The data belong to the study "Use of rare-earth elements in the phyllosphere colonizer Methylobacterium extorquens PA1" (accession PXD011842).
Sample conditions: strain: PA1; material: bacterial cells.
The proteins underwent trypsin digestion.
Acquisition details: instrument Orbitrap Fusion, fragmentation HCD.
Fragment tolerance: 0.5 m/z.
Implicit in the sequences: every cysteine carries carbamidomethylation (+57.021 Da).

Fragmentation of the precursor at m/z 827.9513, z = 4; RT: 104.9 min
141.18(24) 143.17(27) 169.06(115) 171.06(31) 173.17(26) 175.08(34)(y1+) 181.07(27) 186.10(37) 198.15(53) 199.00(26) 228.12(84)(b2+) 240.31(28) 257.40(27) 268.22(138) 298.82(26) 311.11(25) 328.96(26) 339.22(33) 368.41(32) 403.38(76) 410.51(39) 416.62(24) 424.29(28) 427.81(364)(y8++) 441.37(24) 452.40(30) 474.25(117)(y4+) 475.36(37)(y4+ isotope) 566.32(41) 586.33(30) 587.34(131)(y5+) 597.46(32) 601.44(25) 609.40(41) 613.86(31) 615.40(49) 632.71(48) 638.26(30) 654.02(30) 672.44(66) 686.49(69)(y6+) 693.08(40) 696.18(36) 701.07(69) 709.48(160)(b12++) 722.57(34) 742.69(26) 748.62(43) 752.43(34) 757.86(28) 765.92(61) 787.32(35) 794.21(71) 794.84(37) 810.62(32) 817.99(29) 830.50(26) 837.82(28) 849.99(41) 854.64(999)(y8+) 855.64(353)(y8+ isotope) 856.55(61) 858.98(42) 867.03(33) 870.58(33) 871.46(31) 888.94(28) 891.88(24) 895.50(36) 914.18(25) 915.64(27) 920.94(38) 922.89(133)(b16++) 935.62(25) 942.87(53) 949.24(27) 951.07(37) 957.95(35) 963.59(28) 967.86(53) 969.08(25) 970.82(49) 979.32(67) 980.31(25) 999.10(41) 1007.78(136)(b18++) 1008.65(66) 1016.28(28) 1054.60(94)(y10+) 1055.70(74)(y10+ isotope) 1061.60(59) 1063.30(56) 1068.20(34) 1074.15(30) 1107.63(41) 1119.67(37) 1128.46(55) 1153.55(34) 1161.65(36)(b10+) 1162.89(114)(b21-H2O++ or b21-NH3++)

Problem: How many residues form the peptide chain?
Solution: Length: 30 residues.

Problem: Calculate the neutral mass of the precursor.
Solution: 3307.776 Da; that is (m/z − 1.00728) times 4.

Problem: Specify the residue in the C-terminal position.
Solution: That is arginine (R).

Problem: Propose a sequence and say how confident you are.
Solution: LNIDEHPGVWQQIGQQLGLQSIPAVIAIDR
Reliability: very high
Could also be: none close

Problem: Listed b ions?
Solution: b2, b10, b12, b16 and b18.